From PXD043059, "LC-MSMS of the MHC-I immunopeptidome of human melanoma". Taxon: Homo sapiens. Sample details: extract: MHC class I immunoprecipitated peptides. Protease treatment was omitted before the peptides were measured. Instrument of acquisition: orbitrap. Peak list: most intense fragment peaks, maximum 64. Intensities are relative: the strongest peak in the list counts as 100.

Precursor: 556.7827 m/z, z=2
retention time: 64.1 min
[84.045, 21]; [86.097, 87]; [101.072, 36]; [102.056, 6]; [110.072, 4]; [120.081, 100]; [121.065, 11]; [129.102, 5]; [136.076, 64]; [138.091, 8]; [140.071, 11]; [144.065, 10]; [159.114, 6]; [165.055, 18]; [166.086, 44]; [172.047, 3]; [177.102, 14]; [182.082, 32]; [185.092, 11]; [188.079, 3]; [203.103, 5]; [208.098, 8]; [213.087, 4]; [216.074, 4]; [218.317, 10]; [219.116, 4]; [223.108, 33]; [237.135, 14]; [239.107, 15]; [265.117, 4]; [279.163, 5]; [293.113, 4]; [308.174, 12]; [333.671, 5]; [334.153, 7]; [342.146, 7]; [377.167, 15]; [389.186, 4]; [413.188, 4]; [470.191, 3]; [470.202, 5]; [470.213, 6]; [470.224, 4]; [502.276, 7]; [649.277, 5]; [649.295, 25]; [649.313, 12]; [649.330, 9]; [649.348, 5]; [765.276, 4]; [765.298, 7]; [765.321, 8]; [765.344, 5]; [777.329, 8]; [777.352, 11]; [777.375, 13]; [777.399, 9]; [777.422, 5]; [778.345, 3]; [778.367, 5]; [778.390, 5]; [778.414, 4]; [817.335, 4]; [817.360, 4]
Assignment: VHAPPM(ox)QLGF
Confidence in the match: near certain
Modified residues: oxidation on M6; Elemental formula: C51H77N13O13S; Precursor mass error: +2.2 ppm; Cleavages seen: 7 of 9; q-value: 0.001; From protein: Kinesin-like protein KIF20A (KIF20A, O95235); Position in protein: 508-517; Observed mass: 1111.551 Da
Peak identities:
120.081	immonium F
86.097	immonium L/I
166.086	y1
101.072	immonium Q
223.108	y2
84.045	immonium Q-NH3
237.135	b2
777.375	b7
308.174	b3
649.313	b6
342.146	int(PPM(ox))
502.276	b5
389.186	b7++
110.072	immonium H
413.188	int(APPM(ox))